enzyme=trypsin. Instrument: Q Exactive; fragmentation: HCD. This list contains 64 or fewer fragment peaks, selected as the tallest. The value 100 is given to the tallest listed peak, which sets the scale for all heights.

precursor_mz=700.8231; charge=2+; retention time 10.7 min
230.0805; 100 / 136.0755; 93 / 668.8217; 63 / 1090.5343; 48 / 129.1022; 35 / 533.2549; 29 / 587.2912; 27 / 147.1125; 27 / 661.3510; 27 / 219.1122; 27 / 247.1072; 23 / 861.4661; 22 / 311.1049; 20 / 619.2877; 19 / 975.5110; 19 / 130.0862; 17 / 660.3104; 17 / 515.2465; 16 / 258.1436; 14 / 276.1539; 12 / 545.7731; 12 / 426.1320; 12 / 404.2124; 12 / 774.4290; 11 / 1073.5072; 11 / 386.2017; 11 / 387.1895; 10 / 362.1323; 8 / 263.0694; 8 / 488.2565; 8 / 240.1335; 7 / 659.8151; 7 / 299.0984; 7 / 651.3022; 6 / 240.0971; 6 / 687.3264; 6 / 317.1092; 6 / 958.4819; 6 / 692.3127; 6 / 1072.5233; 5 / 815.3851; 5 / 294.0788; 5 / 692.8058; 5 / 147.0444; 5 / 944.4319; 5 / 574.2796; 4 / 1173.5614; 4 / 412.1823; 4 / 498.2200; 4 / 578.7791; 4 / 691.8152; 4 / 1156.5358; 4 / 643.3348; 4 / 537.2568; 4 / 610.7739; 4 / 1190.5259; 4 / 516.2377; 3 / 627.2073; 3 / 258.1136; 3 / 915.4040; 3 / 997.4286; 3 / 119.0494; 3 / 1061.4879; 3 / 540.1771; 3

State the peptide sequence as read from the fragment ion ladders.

Neutral precursor mass: 1399.632 Da, from m/z 700.8231 at charge 2+.

We read the y series from the C-terminus, starting from water plus a proton (19.018):
y1 147.1125: +128.0947 = K
y2 276.1539: +129.0414 = E
y3 404.2124: +128.0585 = Q
y4 533.2549: +129.0425 = E
y5 661.3510: +128.0961 = K
y6 774.4290: +113.0780 = L/I
y7 861.4661: +87.0371 = S
y8 975.5110: +114.0449 = N
y9 1090.5343: +115.0233 = D
MH+ minus the last y ion: 310.10 = a gap that could be M(+15.99) + Y

b ladder, starting at 1.007 for a proton, read from the N-terminus:
b2 311.1049: +310.0976 = a gap that could be M(+15.99) + Y
b3 426.1320: +115.0271 = D
b4 540.1771: +114.0451 = N
b5 627.2073: +87.0302 = S
b? 997.4286: +370.2213 = a stretch of undetermined residues
(MH+ - H2O) less the final b ion: 385.20 = a stretch of undetermined residues

From these steps alone: [310.0976]DNSLKEQEK. Each L may be isoleucine.

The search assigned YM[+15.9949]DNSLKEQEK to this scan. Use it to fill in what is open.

310.0976 = YM[+15.9949] (calculated 310.099)
The peptide's calculated mass is 1399.629 Da.

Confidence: 99%
Matched peaks: 129.1022 = y1-18; 130.0862 = y1-17; 136.0755 = immonium Y; 147.1125 = y1; 247.1072 = b2-64; 258.1436 = y2-18; 263.0694 = internal-M[+15.9949]D; 276.1539 = y2; 299.0984 = internal-DNS-18; 311.1049 = b2; 317.1092 = internal-DNS; 362.1323 = b3-64; 386.2017 = y3-18; 387.1895 = y3-17; 404.2124 = y3; 426.1320 = b3; 488.2565 = y8^2+; 515.2465 = y4-18; 533.2549 = y4; 537.2568 = y9-17^2+; 540.1771 = b4; 545.7731 = y9^2+; 587.2912 = y10-64^2+; 610.7739 = y10-17^2+; 619.2877 = y10^2+; 627.2073 = b5; 643.3348 = y5-18; 661.3510 = y5; 668.8217 = precursor-64^2+; 691.8152 = precursor-18^2+; 692.3127 = precursor-17^2+; 774.4290 = y6; 861.4661 = y7; 958.4819 = y8-17; 975.5110 = y8; 997.4286 = b8; 1061.4879 = b9-64; 1072.5233 = y9-18; 1073.5072 = y9-17; 1090.5343 = y9; 1190.5259 = b10-64